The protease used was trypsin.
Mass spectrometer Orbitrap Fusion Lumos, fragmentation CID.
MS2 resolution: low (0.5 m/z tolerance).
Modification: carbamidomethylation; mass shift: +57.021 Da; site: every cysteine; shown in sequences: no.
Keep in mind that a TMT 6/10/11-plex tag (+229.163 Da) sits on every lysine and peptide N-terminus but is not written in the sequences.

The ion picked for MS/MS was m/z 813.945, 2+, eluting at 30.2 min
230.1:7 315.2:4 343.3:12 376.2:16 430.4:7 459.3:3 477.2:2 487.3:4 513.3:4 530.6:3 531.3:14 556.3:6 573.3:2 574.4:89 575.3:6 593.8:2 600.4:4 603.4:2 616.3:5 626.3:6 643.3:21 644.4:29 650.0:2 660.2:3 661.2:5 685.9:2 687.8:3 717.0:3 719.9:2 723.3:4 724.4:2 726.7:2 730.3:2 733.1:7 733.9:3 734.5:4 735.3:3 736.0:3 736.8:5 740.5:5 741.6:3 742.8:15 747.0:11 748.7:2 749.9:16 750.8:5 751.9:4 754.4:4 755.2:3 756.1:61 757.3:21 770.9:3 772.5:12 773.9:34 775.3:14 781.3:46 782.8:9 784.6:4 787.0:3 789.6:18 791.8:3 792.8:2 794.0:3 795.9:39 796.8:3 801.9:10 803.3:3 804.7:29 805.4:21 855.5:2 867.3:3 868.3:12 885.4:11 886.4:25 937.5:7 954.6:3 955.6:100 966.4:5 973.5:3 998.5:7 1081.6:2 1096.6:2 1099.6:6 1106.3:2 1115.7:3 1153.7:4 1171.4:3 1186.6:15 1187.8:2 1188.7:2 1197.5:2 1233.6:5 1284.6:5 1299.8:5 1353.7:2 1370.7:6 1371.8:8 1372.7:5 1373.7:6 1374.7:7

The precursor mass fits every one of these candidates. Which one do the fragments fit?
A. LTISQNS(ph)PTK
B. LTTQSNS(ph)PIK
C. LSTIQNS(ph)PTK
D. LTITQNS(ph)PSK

It's C: LSTIQNS(ph)PTK.

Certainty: secure
Fragment annotation:
315.2 a1
343.3 b1
376.2 y1
430.4 b2
459.3 y2-H2O
477.2 y2
513.3 b3-H2O
531.3 b3
556.3 y3-H2O
574.4 y3
575.3 y3 M+1
593.8 y9-H3PO4^2
616.3 a4
626.3 b4-H2O
643.3 y4-H3PO4 or y9^2
644.4 b4
723.3 y4-H2O
754.4 b5-H2O
772.5 b5
804.7 prec-H2O^2
855.5 y5
885.4 y6-H3PO4
886.4 b6
955.6 b7-H3PO4
998.5 y7-H3PO4
1099.6 y8-H3PO4
1153.7 b9-H3PO4
1186.6 y9-H3PO4
1197.5 y8
1233.6 b9-H2O
1284.6 y9